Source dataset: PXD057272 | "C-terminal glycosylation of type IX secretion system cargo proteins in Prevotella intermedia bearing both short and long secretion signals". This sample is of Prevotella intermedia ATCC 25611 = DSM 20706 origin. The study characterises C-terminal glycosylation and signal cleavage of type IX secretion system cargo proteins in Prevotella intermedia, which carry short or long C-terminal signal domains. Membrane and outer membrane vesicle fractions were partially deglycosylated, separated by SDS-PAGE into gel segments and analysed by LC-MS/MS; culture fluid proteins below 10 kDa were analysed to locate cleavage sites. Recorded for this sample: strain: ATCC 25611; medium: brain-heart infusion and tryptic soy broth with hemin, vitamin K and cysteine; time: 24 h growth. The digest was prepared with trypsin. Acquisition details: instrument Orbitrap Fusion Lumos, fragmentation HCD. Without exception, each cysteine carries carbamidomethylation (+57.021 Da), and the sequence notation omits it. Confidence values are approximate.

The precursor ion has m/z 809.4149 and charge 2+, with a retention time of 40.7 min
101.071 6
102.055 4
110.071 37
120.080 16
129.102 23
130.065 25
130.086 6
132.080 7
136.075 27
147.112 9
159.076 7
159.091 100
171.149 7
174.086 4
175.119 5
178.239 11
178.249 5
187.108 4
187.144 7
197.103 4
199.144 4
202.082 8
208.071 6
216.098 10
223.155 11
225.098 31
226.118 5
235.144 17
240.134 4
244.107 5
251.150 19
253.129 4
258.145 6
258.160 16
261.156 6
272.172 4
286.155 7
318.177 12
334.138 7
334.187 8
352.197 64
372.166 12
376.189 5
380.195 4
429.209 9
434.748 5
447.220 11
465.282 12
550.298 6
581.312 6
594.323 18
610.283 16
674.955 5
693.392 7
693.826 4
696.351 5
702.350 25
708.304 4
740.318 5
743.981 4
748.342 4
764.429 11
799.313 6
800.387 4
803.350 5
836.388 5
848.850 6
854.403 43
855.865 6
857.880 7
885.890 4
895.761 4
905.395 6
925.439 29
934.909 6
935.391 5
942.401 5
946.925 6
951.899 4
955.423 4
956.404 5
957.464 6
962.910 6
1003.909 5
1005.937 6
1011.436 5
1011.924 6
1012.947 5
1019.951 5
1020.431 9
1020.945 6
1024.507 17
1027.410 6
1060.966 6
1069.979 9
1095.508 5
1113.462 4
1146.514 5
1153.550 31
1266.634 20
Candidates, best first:
#1 TLHIEVAPFYEGNK: 0.99
Molecular formula: C75H112N18O22 | Calculated mass: 1616.8199 Da | Mass error: -2.8 ppm | Intensity explained: 48% | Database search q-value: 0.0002 | Precursor neutral mass: 1616.815 Da | Residues whose order the peaks leave open: T1-L2, P8-F9
Fragment annotation: 102.06 (imm E) | 110.07 (imm H) | 120.08 (imm F) | 129.10 (y1-H2O) | 130.09 (y1-NH3) | 136.08 (imm Y) | 147.11 (y1) | 187.14 (a2) | 223.16 (int(LH-CO)) | 251.15 (int(LH)) | 261.16 (y2) | 318.18 (y3) | 334.19 (b3-H2O) | 352.20 (b3) | 380.20 (int(HIE)) | 429.21 (y4-H2O) | 447.22 (y4) | 465.28 (b4) | 594.32 (b5) | 610.28 (y5) | 693.39 (b6) | 702.35 (y12++) | 740.32 (y6-NH3) | 764.43 (b7) | 836.39 (y7-H2O) | 854.40 (y7) | 925.44 (y8) | 1024.51 (y9) | 1153.55 (y10) | 1266.63 (y11)